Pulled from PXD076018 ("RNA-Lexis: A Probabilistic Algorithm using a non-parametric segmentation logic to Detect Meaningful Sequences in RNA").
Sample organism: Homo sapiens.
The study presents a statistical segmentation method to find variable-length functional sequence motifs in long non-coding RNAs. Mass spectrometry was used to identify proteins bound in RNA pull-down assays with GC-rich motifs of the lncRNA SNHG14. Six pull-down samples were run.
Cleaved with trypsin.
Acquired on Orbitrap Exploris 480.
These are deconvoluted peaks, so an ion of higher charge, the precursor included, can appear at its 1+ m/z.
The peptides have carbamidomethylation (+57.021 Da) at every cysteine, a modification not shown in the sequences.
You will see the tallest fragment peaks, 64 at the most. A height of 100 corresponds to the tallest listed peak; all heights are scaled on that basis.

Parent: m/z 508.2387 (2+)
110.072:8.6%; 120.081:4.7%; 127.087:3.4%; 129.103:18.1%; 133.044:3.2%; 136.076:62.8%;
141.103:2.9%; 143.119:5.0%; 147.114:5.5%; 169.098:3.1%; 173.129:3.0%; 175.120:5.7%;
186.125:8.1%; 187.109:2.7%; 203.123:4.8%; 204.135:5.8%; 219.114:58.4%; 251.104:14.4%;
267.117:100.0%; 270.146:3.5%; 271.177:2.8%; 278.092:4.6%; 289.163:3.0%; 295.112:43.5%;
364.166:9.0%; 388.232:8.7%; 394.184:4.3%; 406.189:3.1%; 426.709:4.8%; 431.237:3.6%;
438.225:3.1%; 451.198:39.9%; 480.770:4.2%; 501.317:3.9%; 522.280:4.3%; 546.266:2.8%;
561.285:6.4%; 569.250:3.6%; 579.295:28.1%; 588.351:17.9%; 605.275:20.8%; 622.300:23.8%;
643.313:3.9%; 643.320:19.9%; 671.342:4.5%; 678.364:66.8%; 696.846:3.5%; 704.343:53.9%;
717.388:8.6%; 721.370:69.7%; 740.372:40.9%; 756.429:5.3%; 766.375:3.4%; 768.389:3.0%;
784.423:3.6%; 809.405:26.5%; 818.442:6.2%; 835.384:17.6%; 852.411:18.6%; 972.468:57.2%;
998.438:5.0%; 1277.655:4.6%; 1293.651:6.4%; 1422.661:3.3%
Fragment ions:
147.114,y1 +K
204.135,y2 +G
364.166,y3 +C
451.198,y4 +S
622.300,y5 +K[Carbamyl]
721.370,y6 +V
852.411,y7 +M
426.709,y7 2+
295.112,b2 +YM
394.184,b3 +V
129.103,y1-H2O
186.125,y2-H2O
187.109,y2-NH3
605.275,y5-NH3
704.343,y6-NH3
835.384,y7-NH3
267.117,a2
271.177,internal VK[Carbamyl]
133.044,Imm-C(cam)
136.076,Imm-Y
Leading candidate: YMVK[Carbamyl]SCGK, 90%
Chemical formula: C42H70N12O13S2
Calculated mass: 1014.4627 Da
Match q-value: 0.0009
Source protein: Large ribosomal subunit protein uL16 (RPL10, P27635)
Taxon: Homo sapiens